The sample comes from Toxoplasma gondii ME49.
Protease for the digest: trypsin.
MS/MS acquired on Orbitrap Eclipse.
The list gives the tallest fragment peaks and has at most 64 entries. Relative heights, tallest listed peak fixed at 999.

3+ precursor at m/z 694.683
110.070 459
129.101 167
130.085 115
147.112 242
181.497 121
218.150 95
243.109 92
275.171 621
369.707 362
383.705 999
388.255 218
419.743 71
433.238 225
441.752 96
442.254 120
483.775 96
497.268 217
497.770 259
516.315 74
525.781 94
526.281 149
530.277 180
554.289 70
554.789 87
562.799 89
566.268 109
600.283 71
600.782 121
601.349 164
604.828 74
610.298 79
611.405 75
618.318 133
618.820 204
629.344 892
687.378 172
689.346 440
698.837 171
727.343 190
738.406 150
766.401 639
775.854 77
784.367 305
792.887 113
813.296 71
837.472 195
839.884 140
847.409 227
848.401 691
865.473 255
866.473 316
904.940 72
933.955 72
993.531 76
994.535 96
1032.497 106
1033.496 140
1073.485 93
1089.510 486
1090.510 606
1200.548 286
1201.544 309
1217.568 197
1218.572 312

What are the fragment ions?
147.112 is y1; 218.150 is y2; 275.171 is y3; 388.255 is y4; 516.315 is y5; 687.378 is y7; 847.409 is y8; 1032.497 is y10; 1089.510 is y11; 1217.568 is y12; 727.343 is y14^2+; 530.277 is b4; 629.344 is b5; 766.401 is b6; 383.705 is b6^2+; 865.473 is b7; 433.238 is b7^2+; 993.531 is b8; 497.268 is b8^2+; 525.781 is b9^2+; 554.289 is b10^2+; 618.318 is b11^2+; 129.101 is y1-18; 130.085 is y1-17; 1200.548 is y12-17; 601.349 is a5; 738.406 is a6; 837.472 is a7; 243.109 is int. NQ; 110.070 is Imm-H; 497.770 is b8^2+ 13C; 554.789 is b10^2+ 13C; 1090.510 is y11 13C; 1201.544 is y12-17 13C

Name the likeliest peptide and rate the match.
MREIVHVQGGQC[Carbamidomethyl]GNQIGAK (confidence 99%)

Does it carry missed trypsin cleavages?
1 missed: after R2.

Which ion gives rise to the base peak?
The peak at m/z 383.705 comes from b6^2+, that is, the first 6 residues (MREIVH), charge 2+.